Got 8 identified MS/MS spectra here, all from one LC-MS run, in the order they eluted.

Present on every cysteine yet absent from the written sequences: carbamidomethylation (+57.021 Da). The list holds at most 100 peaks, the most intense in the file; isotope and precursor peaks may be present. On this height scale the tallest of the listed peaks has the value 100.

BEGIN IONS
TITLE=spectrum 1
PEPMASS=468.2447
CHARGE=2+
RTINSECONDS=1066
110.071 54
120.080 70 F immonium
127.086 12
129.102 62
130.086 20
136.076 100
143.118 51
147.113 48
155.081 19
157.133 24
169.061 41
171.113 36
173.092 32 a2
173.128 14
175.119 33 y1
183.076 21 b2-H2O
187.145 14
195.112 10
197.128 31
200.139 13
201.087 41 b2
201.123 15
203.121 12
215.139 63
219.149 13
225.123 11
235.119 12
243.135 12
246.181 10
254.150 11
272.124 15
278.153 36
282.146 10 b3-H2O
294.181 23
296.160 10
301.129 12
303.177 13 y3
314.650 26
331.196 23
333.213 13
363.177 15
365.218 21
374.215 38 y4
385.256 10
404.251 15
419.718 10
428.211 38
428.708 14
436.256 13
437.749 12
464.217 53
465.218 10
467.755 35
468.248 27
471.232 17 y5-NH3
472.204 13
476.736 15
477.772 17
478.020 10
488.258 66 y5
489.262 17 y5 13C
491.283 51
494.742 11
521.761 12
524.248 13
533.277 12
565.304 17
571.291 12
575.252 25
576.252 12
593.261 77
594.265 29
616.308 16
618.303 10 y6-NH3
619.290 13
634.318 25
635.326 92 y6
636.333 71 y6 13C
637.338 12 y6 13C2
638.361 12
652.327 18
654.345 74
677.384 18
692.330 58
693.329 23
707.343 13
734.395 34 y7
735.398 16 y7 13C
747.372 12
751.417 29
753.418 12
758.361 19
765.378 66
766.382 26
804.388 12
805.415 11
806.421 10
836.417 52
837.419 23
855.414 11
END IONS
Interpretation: EAVFNAGAR isolated at M+1
P(correct): 0.99
Matched intensity: 23%
Bonds covered: 6 of 8
Order not fixed by the main ion series: E1-A2, G7-A8

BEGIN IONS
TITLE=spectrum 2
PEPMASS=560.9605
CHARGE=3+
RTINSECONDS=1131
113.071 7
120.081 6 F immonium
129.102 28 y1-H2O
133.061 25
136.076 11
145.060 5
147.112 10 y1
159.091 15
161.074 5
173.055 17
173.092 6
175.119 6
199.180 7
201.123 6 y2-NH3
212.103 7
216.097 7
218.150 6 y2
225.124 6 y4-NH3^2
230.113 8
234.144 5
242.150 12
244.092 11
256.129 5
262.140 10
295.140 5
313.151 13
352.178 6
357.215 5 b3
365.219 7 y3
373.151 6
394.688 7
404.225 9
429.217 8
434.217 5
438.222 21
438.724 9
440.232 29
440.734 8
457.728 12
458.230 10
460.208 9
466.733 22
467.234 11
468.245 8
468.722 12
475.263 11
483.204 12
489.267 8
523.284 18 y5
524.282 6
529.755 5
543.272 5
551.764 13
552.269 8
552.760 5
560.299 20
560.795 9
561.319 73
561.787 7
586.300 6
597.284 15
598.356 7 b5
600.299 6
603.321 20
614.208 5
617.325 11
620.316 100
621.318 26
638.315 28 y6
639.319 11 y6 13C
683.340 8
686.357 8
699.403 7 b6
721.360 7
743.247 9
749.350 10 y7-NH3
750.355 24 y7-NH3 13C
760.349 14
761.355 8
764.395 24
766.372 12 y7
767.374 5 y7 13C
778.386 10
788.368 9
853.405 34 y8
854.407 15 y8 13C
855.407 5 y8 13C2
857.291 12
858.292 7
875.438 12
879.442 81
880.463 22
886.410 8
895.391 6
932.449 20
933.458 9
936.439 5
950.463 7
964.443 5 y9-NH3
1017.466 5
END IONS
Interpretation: LKDLQTQSQDGTFAK isolated at M+1
P(correct): 0.99
Matched intensity: 20%
Bonds covered: 10 of 14
Order not fixed by the main ion series: L1-D3, L4-Q5, G11-T12

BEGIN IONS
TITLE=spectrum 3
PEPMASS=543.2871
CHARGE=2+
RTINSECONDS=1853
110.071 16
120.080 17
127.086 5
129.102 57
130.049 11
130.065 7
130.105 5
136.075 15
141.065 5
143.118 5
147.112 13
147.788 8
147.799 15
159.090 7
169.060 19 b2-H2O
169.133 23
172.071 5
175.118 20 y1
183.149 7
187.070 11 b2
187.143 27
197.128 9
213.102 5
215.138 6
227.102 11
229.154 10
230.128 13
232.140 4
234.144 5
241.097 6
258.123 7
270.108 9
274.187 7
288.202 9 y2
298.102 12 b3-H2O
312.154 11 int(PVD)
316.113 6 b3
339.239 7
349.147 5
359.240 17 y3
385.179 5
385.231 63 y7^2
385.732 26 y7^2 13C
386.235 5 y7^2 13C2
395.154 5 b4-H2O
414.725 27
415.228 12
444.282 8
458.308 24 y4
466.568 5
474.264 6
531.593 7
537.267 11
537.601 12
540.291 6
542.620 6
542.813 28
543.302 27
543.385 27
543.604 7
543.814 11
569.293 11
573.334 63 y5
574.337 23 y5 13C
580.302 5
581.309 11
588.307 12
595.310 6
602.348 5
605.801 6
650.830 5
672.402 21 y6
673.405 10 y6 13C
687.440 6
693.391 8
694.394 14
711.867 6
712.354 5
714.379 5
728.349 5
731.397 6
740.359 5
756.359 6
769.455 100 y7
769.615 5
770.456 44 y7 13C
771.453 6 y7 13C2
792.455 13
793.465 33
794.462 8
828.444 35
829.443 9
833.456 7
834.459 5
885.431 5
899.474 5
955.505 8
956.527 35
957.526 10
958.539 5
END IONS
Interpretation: EGEPVDVAIR isolated at M+1
P(correct): 0.99
Matched intensity: 37%
Bonds covered: 8 of 9
Order not fixed by the main ion series: E1-G2

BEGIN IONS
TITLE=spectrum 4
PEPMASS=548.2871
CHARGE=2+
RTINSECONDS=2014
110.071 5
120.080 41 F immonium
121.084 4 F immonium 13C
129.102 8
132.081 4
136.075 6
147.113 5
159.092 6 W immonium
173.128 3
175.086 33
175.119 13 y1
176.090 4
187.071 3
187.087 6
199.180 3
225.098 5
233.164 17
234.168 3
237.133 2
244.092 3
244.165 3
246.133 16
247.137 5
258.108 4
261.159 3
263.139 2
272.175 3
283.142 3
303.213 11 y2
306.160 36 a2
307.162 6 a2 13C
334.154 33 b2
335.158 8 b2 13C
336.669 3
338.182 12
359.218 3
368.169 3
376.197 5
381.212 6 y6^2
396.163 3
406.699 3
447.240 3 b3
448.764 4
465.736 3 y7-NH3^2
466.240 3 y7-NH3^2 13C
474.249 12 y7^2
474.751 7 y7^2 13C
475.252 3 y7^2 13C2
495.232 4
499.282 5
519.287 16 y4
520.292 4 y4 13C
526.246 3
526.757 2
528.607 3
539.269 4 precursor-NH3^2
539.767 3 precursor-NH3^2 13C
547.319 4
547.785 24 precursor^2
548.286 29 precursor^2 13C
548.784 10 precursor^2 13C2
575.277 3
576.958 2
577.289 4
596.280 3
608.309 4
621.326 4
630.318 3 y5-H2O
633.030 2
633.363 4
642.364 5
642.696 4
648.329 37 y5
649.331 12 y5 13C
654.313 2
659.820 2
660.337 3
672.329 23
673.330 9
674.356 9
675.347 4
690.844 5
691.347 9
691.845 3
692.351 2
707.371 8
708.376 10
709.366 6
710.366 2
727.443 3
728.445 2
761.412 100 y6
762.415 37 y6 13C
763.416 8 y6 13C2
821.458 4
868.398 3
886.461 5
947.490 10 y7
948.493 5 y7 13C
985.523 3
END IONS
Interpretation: FWLESEKR isolated at M+1
P(correct): 0.99
Matched intensity: 58%
Bonds covered: 6 of 7
Order not fixed by the main ion series: S5-E6

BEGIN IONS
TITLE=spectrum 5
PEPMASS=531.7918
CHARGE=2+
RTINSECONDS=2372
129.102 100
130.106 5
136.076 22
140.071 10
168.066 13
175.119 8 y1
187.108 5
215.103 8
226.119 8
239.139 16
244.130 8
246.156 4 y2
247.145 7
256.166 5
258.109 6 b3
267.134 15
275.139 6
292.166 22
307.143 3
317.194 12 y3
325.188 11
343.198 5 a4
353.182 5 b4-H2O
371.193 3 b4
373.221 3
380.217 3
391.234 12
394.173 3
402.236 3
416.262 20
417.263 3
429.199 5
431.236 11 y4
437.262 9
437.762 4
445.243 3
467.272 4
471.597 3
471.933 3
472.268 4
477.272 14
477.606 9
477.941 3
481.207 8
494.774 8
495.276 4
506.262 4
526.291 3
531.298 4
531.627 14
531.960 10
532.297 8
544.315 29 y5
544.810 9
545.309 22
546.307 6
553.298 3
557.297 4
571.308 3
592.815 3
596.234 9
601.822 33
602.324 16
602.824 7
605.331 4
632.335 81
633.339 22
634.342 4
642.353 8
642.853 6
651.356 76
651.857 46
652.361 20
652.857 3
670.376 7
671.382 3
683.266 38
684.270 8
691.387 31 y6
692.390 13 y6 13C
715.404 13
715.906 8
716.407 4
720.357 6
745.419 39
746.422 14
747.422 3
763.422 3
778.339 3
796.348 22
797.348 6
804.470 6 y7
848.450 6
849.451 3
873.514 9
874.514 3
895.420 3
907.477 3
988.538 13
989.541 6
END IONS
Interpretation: EGAIFLNAAR isolated at M+1
P(correct): 0.90
Matched intensity: 11%
Bonds covered: 7 of 9
Order not fixed by the main ion series: E1-A3

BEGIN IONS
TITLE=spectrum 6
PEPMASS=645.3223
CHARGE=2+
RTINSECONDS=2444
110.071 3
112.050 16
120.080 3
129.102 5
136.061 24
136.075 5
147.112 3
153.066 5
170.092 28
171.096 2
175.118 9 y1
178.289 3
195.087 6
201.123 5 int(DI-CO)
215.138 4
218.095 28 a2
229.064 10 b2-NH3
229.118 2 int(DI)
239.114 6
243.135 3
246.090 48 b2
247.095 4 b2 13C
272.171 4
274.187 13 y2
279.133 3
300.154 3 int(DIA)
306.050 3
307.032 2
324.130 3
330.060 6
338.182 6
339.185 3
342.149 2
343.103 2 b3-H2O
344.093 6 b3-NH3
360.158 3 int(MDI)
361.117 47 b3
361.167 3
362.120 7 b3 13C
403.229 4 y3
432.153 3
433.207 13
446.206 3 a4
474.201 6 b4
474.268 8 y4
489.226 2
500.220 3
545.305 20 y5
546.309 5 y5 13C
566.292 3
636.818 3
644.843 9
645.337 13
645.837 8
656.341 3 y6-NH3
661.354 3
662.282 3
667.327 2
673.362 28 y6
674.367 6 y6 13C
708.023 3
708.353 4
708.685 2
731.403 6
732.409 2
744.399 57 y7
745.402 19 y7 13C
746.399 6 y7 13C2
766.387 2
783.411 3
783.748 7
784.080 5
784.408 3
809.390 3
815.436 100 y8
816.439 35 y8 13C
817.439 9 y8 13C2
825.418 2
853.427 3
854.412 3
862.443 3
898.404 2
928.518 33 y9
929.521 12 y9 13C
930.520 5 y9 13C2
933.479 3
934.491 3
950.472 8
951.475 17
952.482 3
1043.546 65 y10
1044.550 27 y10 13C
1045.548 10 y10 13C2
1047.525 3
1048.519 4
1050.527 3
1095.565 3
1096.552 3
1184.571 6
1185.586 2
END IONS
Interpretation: NMDIAAQAAEVR isolated at M+1
P(correct): 0.99
Matched intensity: 66%
Bonds covered: 10 of 11
Order not fixed by the main ion series: N1-M2

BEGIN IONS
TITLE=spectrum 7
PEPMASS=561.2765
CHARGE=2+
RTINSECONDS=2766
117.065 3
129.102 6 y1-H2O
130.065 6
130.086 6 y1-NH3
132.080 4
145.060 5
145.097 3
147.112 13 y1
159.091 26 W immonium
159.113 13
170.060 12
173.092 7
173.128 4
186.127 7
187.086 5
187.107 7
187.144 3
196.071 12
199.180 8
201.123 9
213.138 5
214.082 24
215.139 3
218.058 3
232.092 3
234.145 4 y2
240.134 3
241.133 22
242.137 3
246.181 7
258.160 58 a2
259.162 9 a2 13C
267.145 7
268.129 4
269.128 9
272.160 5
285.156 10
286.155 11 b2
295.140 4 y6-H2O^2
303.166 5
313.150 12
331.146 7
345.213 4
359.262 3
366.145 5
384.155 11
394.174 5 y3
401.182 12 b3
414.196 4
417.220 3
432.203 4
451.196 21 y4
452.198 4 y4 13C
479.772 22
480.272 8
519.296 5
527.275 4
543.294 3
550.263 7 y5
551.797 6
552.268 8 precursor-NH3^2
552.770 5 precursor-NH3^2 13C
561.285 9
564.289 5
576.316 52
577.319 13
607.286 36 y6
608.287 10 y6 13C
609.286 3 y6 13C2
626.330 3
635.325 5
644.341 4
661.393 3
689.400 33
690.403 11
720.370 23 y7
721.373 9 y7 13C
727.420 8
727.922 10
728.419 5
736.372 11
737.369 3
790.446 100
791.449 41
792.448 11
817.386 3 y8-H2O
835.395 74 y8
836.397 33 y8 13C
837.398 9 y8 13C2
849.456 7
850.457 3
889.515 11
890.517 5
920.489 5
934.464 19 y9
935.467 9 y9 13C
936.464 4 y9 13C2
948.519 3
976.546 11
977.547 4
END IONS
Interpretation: WVDLGVGCSK isolated at M+1
P(correct): 0.99
Matched intensity: 38%
Bonds covered: 9 of 9
Order not fixed by the main ion series: none

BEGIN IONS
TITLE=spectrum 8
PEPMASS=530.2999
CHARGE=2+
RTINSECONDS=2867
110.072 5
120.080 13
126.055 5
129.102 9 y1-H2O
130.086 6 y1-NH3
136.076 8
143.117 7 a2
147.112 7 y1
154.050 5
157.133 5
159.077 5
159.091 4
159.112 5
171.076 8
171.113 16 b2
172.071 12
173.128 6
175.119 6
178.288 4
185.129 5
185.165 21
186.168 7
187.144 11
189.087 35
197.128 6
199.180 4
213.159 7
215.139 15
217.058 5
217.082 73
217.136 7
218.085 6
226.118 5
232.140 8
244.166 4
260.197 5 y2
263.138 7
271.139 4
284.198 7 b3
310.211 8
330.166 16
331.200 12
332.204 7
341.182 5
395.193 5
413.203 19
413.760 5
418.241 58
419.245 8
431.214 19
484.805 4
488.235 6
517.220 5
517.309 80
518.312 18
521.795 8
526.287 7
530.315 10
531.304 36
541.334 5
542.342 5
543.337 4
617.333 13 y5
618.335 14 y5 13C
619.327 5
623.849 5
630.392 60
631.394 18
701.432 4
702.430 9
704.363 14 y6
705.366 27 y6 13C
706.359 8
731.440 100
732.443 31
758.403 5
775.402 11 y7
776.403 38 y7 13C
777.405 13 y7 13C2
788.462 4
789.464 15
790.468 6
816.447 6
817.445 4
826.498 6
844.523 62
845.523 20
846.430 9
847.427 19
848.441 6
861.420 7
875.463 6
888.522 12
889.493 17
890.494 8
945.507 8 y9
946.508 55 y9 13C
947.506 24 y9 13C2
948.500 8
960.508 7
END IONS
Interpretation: IGLASPEMIK isolated at M+1
P(correct): 0.90
Matched intensity: 19%
Bonds covered: 7 of 9
Order not fixed by the main ion series: P6-M8

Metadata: Cleaved with trypsin. The mass spectrometer used was LTQ Orbitrap, with HCD as the fragmentation method.